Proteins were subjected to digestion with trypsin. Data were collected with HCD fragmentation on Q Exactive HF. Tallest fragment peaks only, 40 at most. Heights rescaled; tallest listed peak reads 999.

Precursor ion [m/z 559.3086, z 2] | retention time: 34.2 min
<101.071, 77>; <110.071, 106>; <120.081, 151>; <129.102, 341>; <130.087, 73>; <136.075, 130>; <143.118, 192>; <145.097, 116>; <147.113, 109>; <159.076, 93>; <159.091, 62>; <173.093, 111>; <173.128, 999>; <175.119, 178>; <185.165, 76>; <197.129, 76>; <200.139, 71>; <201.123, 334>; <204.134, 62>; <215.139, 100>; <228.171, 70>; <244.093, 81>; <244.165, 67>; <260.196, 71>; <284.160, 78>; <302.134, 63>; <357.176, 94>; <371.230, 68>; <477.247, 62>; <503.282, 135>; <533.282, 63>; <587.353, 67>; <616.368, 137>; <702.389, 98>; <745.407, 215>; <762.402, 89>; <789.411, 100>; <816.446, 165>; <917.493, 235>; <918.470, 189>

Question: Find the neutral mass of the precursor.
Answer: By the relation M = (m/z − 1.00728) × 2, M is 1116.603 Da.

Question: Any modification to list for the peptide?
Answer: Nope.

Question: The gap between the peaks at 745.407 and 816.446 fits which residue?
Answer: For a gap of 71.039, the match is alanine (A), with residue mass 71.037.

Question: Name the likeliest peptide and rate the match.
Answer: SLTAEIDQLK [almost certain]

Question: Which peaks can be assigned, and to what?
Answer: 147.113 y1; 260.196 y2; 503.282 y4; 616.368 y5; 745.407 y6; 816.446 y7; 917.493 y8; 201.123 b2; 129.102 y1-H2O; 130.087 y1-NH3; 371.230 y3-NH3; 284.160 b3-H2O; 173.128 a2; 145.097 int TA-CO; 173.093 int TA; 197.129 int LT-H2O; 215.139 int LT; 244.093 int DQ; 302.134 int TAE; 357.176 int IDQ; 101.071 imm. Q

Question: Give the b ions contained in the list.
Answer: b2.

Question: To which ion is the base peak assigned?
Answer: What appears at m/z 173.128 is a2, namely the first 2 residues (SL), charge 1+, minus CO.

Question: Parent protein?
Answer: Arginine--tRNA ligase, cytoplasmic (RARS1, A0A9L0SLE7), residues 29 to 38 (not unique: other genes encoding it, 1).